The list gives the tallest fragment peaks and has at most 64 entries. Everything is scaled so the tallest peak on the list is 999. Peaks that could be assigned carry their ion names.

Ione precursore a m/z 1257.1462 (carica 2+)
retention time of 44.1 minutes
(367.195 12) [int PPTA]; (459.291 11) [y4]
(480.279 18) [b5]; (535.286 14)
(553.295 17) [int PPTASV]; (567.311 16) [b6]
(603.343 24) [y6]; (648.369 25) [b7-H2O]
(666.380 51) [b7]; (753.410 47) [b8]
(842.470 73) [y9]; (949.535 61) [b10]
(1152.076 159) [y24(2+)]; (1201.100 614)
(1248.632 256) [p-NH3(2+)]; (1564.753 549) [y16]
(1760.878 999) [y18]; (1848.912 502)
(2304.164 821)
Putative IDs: {"LPPTASVSPVPTESTNAPAAGSAIQK with a sodium ion in place of a proton (+21.982 Da); the site is not settled": "tentative, 40%"}
Precursor neutral mass: 2512.278 Da

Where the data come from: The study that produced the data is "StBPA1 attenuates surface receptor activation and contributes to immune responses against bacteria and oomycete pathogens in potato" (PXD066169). Sample: Solanum tuberosum. Conditions of this sample: material: recombinant protein (GST-StBPA) in vitro kinase reaction; treatment: MBP-StBAK1 kinase domain. Digestion: trypsin. Acquisition was done on Q Exactive.